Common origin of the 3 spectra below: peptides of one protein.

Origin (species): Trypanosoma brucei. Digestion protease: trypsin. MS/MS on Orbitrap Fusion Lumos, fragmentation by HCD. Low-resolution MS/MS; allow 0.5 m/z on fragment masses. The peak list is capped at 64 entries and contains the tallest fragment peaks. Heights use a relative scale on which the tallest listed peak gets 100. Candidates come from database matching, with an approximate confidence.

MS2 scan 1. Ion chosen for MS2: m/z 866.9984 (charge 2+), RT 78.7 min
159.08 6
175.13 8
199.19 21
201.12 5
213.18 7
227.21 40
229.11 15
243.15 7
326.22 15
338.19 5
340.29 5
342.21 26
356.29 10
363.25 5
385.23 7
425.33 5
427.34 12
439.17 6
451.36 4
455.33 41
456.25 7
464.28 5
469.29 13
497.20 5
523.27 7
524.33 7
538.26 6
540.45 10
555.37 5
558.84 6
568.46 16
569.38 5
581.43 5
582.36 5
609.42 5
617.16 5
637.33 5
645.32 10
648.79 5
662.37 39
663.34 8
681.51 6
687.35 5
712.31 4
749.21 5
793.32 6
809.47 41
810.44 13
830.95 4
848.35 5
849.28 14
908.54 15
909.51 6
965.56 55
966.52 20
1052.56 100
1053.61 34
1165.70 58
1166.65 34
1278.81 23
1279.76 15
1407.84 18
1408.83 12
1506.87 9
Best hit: LLVEILSGVFPTTTSR
Reliability: secure
Ion assignments: 175.13 is y1 | 363.25 is y3 | 464.28 is y4 | 662.37 is y6 | 809.47 is y7 | 908.54 is y8 | 965.56 is y9 | 1052.56 is y10 | 1165.70 is y11 | 1278.81 is y12 | 1407.84 is y13 | 1506.87 is y14 | 227.21 is b2 | 326.22 is b3 | 455.33 is b4 | 568.46 is b5 | 681.51 is b6 | 645.32 is y6-NH3 | 199.19 is a2 | 427.34 is a4 | 540.45 is a5 | 456.25 is b4 13C | 569.38 is b5 13C | 663.34 is y6 13C | 810.44 is y7 13C | 909.51 is y8 13C | 966.52 is y9 13C | 1053.61 is y10 13C | 1166.65 is y11 13C | 1279.76 is y12 13C | 1408.83 is y13 13C

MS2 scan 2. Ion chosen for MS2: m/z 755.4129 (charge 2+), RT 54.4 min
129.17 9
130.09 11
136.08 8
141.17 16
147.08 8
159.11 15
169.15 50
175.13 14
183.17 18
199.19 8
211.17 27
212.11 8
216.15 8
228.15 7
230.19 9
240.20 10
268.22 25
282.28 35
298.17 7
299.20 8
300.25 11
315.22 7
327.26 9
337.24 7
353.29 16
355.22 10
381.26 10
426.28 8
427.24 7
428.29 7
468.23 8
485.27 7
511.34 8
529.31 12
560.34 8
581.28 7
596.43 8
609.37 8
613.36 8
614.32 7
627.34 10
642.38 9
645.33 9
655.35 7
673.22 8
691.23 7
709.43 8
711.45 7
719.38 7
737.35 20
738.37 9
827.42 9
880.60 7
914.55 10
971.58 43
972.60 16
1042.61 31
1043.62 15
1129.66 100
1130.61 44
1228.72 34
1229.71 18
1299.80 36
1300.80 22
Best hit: LPAVSAGSTLQYFR
Reliability: secure
Ion assignments: 175.13 is y1 | 485.27 is y3 | 613.36 is y4 | 827.42 is y6 | 914.55 is y7 | 971.58 is y8 | 1042.61 is y9 | 1129.66 is y10 | 1228.72 is y11 | 1299.80 is y12 | 211.17 is b2 | 282.28 is b3 | 381.26 is b4 | 596.43 is b7 | 709.43 is y5-NH3 | 880.60 is b10-NH3 | 183.17 is a2 | 353.29 is a4 | 511.34 is a6 | 468.23 is b5 or y3-NH3 | 136.08 is immonium Y | 972.60 is y8 13C | 1043.62 is y9 13C | 1130.61 is y10 13C | 1229.71 is y11 13C | 1300.80 is y12 13C

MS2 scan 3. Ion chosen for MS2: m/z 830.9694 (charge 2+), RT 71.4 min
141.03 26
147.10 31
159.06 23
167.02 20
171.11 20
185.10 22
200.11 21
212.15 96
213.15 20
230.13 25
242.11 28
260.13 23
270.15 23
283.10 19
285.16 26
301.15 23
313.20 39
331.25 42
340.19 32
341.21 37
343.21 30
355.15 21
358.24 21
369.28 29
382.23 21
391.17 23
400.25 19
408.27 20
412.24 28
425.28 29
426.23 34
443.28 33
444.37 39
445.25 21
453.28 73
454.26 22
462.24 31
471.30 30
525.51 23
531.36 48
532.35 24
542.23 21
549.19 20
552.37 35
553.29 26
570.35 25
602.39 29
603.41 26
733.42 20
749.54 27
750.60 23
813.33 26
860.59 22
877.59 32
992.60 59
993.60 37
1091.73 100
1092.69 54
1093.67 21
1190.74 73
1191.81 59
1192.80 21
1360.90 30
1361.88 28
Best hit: GTAAGLVVDQFASLAIK
Reliability: secure
Ion assignments: 147.10 is y1 | 260.13 is y2 | 331.25 is y3 | 444.37 is y4 | 531.36 is y5 | 602.39 is y6 | 749.54 is y7 | 877.59 is y8 | 992.60 is y9 | 1091.73 is y10 | 1190.74 is y11 | 1360.90 is y13 | 159.06 is b2 | 230.13 is b3 | 301.15 is b4 | 358.24 is b5 | 471.30 is b6 | 570.35 is b7 | 313.20 is y3-H2O | 860.59 is y8-NH3 | 141.03 is b2-H2O | 212.15 is b3-H2O | 283.10 is b4-H2O | 340.19 is b5-H2O | 453.28 is b6-H2O | 552.37 is b7-H2O | 443.28 is a6 | 454.26 is b6-H2O 13C | 993.60 is y9 13C | 1092.69 is y10 13C | 1191.81 is y11 13C | 1361.88 is y13 13C

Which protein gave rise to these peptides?
Uncharacterized protein (Tb05.27M3.474, Q57Z60).